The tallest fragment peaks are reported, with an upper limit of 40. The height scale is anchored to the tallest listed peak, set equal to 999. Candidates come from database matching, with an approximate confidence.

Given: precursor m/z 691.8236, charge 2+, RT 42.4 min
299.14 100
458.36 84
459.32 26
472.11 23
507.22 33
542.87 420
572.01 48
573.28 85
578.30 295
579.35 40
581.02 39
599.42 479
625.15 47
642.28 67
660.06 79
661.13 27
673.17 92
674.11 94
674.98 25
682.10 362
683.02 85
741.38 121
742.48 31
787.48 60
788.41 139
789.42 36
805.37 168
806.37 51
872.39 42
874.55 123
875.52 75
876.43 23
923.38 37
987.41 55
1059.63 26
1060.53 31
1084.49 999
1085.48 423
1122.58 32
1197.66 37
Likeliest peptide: ANLPDMYPGYGGK
Est. probability: 0.99
Close rivals: n/a
Modifications: none | Formula: C62H91N15O19S | Backbone bonds with an ion: 7 of 12 | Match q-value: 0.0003 | Neutral mass: 1381.633 Da | Order not fixed by the main ion series: A1-N2, P8-Y10, G11-K13
Peak assignments:
- 1084.49: y10
- 599.42: y11++
- 1085.48: y10 iso1
- 542.87: y10++
- 578.30: y6
- 805.37: b7
- 788.41: b7-NH3
- 741.38: y7
- 299.14: b3
- 642.28: b6
- 787.48: b7-H2O
- 987.41: y9
- 806.37: b7 iso1
- 872.39: y8
- 579.35: y6 iso1
- 1197.66: y11
- 789.42: b7-NH3 iso1
- 1122.58: b10
- 742.48: y7 iso1

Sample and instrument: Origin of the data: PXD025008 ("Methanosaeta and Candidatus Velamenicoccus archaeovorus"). Experimental condition: run type: fraction series; organism: Methanosaeta and Candidatus Velamenicoccus archaeovorus (enrichment culture); material: cells; medium: methanogenic medium with limonene as carbon source; fraction: gel slice 02. Digestion enzyme: trypsin. Data were collected with CID fragmentation on LTQ Orbitrap Velos. Fragment m/z values are accurate only to about 0.5.